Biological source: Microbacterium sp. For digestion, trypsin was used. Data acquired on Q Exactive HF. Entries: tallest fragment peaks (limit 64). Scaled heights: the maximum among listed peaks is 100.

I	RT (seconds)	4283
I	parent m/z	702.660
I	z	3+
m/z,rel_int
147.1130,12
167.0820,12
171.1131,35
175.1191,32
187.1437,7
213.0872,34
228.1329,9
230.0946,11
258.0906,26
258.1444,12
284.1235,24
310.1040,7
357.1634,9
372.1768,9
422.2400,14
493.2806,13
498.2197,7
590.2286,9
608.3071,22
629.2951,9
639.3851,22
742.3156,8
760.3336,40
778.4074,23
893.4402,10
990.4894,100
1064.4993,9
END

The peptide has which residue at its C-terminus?
Lysine (K)

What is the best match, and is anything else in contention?
#1 AVSEGANMPC(+57.02)VPDAVDAFQK (99%)

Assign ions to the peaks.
[(147.1130, "y1"), (171.1131, "b2"), (213.0872, "internal-PD"), (230.0946, "internal-PC(+57.02)-CO"), (258.0906, "internal-PC(+57.02)"), (258.1444, "b3"), (284.1235, "internal-PDA"), (422.2400, "y3"), (493.2806, "y4"), (498.2197, "internal-PDAVD"), (608.3071, "y5"), (629.2951, "b7"), (742.3156, "b8-H2O"), (760.3336, "b8"), (778.4074, "y7"), (893.4402, "y8"), (990.4894, "y9")]